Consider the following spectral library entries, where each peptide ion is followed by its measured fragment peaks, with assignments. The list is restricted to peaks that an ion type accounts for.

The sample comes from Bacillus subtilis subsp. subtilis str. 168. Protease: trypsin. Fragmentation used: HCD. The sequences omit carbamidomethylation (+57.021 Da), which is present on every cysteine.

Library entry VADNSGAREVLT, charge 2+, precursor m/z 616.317
- 143.117 | 100% = a2+
- 1061.516 | 76% = y10+
- 900.415 | 75% = b9+
- 171.112 | 70% = b2+
- 999.481 | 59% = b10+
- 971.488 | 50% = a10+
- 745.419 | 50% = y7+
- 946.493 | 48% = y9+
- 1132.556 | 44% = y11+
- 832.449 | 36% = y8+
- 233.149 | 26% = y2+
- 872.413 | 23% = a9+
- 120.065 | 23% = y1+
- 1044.491 | 19% = y10-NH3+
- 286.138 | 16% = b3+
- 883.383 | 16% = b9-NH3+
- 450.710 | 15% = b9++
- 102.055 | 14% = y1-H2O+
- 230.076 | 14% = internal DN
- 202.081 | 13% = internal NS
- 929.461 | 13% = y9-NH3+
- 1115.528 | 11% = y11-NH3+
- 215.138 | 8% = y2-H2O+
- 185.163 | 8% = internal VL-CO
- 982.448 | 7% = b10-NH3+
- 187.070 | 6% = internal AD
- 213.159 | 5% = internal VL
- 442.197 | 5% = b9-NH3++
- 1043.511 | 5% = y10-H2O+
Match probability: 99%

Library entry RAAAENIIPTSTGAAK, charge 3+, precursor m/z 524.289
- 613.303 | 100% = b6+
- 732.386 | 82% = y8+
- 129.102 | 71% = y1-H2O+
- 698.392 | 67% = a7+
- 726.386 | 61% = b7+
- 499.260 | 21% = b5+
- 534.288 | 16% = y6+
- 200.140 | 13% = y2-H2O+
- 102.055 | 12% = imm. E
- 635.332 | 12% = y7+
- 585.308 | 10% = a6+
- 346.208 | 9% = y4+
- 447.254 | 9% = y5+
- 370.217 | 8% = b4+
- 366.696 | 6% = y8++
- 714.374 | 6% = y8-H2O+
- 596.274 | 6% = b6-NH3+
- 515.245 | 6% = internal PTSTGA
- 839.465 | 5% = b8+
- 159.076 | 5% = internal TG
- 147.112 | 5% = y1+
- 218.149 | 5% = y2+
- 230.113 | 5% = internal TGA
- 181.096 | 5% = internal PT-H2O
- 199.107 | 4% = internal PT
- 171.112 | 4% = internal PT-CO
Match probability: 99%

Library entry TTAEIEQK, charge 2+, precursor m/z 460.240
- 129.102 | 100% = y1-H2O+
- 130.086 | 98% = y1-NH3+
- 175.107 | 70% = a2+
- 717.376 | 57% = y6+
- 185.091 | 33% = b2-H2O+
- 258.143 | 33% = y2-NH3+
- 386.202 | 31% = y3-H2O+
- 203.102 | 29% = b2+
- 147.113 | 24% = y1+
- 275.170 | 24% = y2+
- 257.160 | 23% = y2-H2O+
- 646.340 | 23% = y5+
- 517.297 | 22% = y4+
- 102.055 | 17% = imm. E
- 404.213 | 15% = y3+
- 818.422 | 11% = y7+
- 256.129 | 11% = b3-H2O+
- 314.171 | 10% = internal AEI
- 101.071 | 10% = imm. Q
- 443.213 | 8% = internal AEIE
Match probability: 99%

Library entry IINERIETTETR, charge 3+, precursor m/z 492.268
- 624.810 | 100% = y10++
- 681.351 | 65% = y11++
- 276.166 | 64% = y2+
- 199.180 | 63% = a2+
- 102.055 | 41% = imm. E
- 175.119 | 29% = y1+
- 607.308 | 16% = y5+
- 736.342 | 15% = y6+
- 616.303 | 13% = y10-NH3++
- 849.424 | 12% = y7+
- 259.141 | 12% = y2-NH3+
- 503.273 | 12% = y8++
Match probability: 99%

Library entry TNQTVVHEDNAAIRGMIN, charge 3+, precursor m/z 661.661
- 228.133 | 100% = y2-H2O+
- 110.071 | 70% = imm. H
- 133.060 | 53% = y1+
- 216.097 | 39% = b2+
- 1203.574 | 26% = y11+
- 774.427 | 25% = y7+
- 101.071 | 24% = imm. Q
- 1074.532 | 23% = y10+
- 1340.630 | 23% = y12+
- 670.822 | 21% = y12++
- 703.388 | 20% = y6+
- 102.055 | 19% = imm. E
- 199.071 | 19% = b2-NH3+
- 590.304 | 18% = y5+
- 875.920 | 16% = y16-NH3++
- 1186.546 | 15% = y11-NH3+
- 942.469 | 14% = y9-NH3+
- 757.398 | 13% = y7-NH3+
- 686.359 | 12% = y6-NH3+
Match probability: 99%